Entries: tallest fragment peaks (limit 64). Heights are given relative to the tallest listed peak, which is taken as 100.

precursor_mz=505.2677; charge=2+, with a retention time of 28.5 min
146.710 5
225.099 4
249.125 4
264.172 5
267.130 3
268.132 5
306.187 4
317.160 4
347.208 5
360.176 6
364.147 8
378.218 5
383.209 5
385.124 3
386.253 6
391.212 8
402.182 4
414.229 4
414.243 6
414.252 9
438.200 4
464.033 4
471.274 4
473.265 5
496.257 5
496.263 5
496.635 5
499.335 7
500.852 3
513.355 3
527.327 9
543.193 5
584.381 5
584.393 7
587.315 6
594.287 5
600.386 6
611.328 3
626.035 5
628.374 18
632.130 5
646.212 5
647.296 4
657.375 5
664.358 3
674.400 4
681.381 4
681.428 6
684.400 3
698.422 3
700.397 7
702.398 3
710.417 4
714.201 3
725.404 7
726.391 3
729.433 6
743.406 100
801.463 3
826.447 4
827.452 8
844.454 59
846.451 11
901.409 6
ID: SGLRLTDTF
Confidence in the match: 95%
PTMs: none; Formula: C44H72N12O15; Calculated mass: 1008.5240 Da; Share of listed intensity explained: 49%; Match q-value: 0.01; Source protein: Trafficking protein particle complex subunit 13 (Trappc13, Q3TIR1); Species: Mus musculus; Observed mass: 1008.521 Da; Stretches of unproven order: S1-R4
Ion assignments:
y2-H2O 249.125
b5 2+ 264.172
y2 267.130
y3-H2O 364.147
b4 414.243
precursor-H2O 2+ 496.263
a5 499.335
b5 527.327
b6 628.374
b7-H2O 725.404
b7-NH3 726.391
b7 743.406
b8-H2O 826.447
b8 844.454

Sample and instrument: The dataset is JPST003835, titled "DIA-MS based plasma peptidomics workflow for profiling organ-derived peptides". Organism of origin: Mus musculus. Recorded for this sample: material: plasma; extract: endogenous peptide extract. Digestion: none; peptides measured without protease treatment. Source instrument: timsTOF HT.